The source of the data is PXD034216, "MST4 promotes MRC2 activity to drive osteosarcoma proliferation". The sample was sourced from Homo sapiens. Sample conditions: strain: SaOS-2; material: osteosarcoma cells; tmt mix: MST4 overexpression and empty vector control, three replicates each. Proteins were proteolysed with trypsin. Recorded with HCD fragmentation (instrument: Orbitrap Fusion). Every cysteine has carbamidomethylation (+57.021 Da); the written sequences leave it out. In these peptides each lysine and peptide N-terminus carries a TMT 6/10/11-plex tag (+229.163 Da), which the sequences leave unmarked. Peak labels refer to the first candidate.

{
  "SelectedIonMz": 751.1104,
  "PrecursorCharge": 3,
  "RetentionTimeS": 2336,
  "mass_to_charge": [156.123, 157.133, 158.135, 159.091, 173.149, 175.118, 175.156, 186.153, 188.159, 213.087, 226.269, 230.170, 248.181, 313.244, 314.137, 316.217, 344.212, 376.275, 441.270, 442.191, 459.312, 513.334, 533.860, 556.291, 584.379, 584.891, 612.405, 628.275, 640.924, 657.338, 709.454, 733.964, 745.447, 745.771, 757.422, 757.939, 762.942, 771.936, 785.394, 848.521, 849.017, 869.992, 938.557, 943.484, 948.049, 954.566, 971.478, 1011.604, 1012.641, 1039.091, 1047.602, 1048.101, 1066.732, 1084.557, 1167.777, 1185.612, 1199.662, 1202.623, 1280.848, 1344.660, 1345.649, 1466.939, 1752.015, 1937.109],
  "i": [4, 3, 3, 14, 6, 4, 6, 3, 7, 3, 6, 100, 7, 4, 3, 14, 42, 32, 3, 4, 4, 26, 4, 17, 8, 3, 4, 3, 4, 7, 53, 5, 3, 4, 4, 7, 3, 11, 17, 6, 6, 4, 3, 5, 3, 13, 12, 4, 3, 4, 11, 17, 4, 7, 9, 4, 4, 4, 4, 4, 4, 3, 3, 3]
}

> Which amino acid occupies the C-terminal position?
K, that is, lysine.

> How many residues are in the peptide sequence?
Peptide length = 13 residues.

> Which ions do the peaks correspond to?
230.170 -> intact tag, 709.454 -> y4+, 344.212 -> b1+, 376.275 -> y1+, 513.334 -> y2+, 785.394 -> b5+, 556.291 -> b3+, 159.091 -> immonium W, 316.217 -> a1+, 954.566 -> y12++, 971.478 -> b6+, 771.936 -> b9++, 1167.777 -> y6+, 584.379 -> y6++, 1084.557 -> b7+, 657.338 -> b4+, 849.017 -> y10++ iso1, 848.521 -> y10++, 943.484 -> a6+, 733.964 -> y8++, 612.405 -> y3+, 442.191 -> int(PDTQ), 533.860 -> y5++, 1066.732 -> y5+, 640.924 -> y7++, 1185.612 -> b8+, 869.992 -> b11++, 459.312 -> int(TK), 1280.848 -> y7+, 628.275 -> int(PDTQW), 213.087 -> int(PD), 762.942 -> b9-H2O++, 1466.939 -> y8+, 441.270 -> b2+, 745.447 -> parent-NH3+++

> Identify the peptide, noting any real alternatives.
NPDTQWITKPVHK 99%

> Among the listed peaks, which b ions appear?
b1, b2, b3, b4, b5, b6, b7, b8, b9 and b11.

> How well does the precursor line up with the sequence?
The calculated m/z comes out at 751.1104, for an error of 0.0 ppm.

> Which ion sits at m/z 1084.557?
The peak at m/z 1084.557 is assigned to b7+, which represents the first 7 residues (NPDTQWI), charge 1+.